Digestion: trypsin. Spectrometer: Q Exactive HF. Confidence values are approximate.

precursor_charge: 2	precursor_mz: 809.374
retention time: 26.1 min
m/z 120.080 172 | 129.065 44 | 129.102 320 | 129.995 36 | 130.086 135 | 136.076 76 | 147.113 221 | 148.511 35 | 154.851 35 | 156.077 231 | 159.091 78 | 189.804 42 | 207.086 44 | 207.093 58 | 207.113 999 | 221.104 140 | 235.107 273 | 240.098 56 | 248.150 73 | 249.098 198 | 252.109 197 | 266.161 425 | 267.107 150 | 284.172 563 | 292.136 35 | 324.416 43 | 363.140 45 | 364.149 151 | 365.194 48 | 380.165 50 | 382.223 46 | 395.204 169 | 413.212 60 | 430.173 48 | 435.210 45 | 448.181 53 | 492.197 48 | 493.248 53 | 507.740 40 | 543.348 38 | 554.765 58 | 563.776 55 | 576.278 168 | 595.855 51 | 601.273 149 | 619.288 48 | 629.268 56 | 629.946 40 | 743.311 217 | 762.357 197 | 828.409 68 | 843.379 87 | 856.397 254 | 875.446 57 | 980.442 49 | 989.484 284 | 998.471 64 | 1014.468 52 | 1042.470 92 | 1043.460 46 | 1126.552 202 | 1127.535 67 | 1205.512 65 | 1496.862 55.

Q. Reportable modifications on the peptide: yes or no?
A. No, there is none to report.

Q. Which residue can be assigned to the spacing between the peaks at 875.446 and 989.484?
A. The residue matching the gap of 114.038 is asparagine (N), residue mass 114.043.

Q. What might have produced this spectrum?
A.
- SFEQHNLWYEHK	99%

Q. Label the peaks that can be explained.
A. 207.113: a2+, 284.172: y2+, 266.161: y2-H2O+, 129.102: y1-H2O+, 989.484: y7+, 235.107: b2+, 856.397: b7+, 147.113: y1+, 743.311: b6+, 1126.552: y8+, 249.098: int EH-H2O, 762.357: y5+, 252.109: int HN, 120.080: Imm-F, 395.204: y3-H2O+, 576.278: y4+, 364.149: b3+, 267.107: int EH, 601.273: a5+, 130.086: y1-NH3+, 1042.470: b8+, 159.091: Imm-W, 136.076: Imm-Y, 413.212: y3+, 554.765: y8-H2O++, 875.446: y6+, 629.268: b5+, 563.776: y8++, 493.248: int QHNL, 380.165: int QHN, 430.173: int YEH, 365.194: int HNL, 619.288: y9-NH3++

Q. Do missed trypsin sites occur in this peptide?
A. No, none.

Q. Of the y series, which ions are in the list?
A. y1, y2, y3, y4, y5, y6, y7 and y8.

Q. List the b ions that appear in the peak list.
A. b2, b3, b5, b6, b7 and b8.